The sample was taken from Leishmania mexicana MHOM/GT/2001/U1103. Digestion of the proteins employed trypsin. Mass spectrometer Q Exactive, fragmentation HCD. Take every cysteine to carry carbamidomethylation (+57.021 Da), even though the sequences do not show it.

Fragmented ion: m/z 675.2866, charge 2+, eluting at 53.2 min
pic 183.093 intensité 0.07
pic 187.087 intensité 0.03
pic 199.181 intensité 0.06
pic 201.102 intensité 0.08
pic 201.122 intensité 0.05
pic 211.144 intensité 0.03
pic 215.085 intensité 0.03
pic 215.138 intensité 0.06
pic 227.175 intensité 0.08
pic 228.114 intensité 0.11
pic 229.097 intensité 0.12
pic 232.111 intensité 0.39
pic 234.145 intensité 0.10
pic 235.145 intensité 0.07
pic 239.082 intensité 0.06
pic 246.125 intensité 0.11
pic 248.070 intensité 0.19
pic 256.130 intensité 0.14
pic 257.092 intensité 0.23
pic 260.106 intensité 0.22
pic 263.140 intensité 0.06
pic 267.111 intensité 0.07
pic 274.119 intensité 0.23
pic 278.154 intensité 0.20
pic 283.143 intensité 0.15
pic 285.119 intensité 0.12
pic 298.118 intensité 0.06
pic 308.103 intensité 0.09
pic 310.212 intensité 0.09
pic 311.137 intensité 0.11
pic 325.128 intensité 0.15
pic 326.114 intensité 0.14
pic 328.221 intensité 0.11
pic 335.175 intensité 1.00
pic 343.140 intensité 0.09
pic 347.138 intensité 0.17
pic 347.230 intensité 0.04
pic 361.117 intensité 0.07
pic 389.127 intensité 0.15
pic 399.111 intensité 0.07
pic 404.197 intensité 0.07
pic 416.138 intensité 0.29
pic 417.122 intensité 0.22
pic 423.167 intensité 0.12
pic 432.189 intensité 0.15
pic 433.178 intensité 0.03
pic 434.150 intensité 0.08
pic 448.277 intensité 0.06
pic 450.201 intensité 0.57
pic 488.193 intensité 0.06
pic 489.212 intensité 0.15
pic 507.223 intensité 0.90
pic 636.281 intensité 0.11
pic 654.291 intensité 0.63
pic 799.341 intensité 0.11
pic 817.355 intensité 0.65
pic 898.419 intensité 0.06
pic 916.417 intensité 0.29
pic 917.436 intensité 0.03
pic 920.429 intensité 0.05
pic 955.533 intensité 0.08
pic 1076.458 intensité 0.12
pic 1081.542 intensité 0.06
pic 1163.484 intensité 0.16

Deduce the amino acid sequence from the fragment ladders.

The 2+ precursor at m/z 675.2866 corresponds to a neutral mass of 1348.559 Da.

y series, read from the C-terminus, beginning at water plus a proton (19.018):
y2 278.154: +259.136 = a mass that would fit K + M
y3 335.175: +57.021 = G
y4 450.201: +115.026 = maybe D
y5 507.223: +57.022 = G
y6 654.291: +147.068 = F
y7 817.355: +163.064 = Y
y8 916.417: +99.062 = V
y9 1076.458: +160.041 = C(+57.02)
y10 1163.484: +87.026 = S
Step from the last y ion to MH+: 186.08 = W

For the b series, read from the N-terminus and start from a proton (1.007):
b2 274.119: +273.112 = a mass that would fit C(+57.02) + L/I, or S + W
b3 434.150: +160.031 = C(+57.02)

Partial sequence: WSCVYFG(115.026 Da)G(259.136 Da).

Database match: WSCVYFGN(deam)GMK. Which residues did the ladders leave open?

Gap 115.026 -> N(deam) (115.027)
Gap 259.136 -> MK (259.135)
The whole peptide comes to 1348.558 Da, against 1348.559 measured.

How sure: 0.99
Peak assignments: 232.111: internal-CV-CO, 235.145: internal-VY-CO, 246.125: a2, 248.070: internal-SC, 260.106: internal-CV, 263.140: internal-VY, 274.119: b2, 278.154: y2, 283.143: internal-YF-CO, 311.137: internal-YF, 335.175: y3, 347.138: internal-SCV, 361.117: internal-GN(deam)GM, 416.138: b3-H2O, 423.167: internal-CVY, 432.189: y4-H2O, 433.178: y4-NH3, 434.150: b3, 450.201: y4, 507.223: y5, 654.291: y6, 817.355: y7, 916.417: y8, 1076.458: y9, 1163.484: y10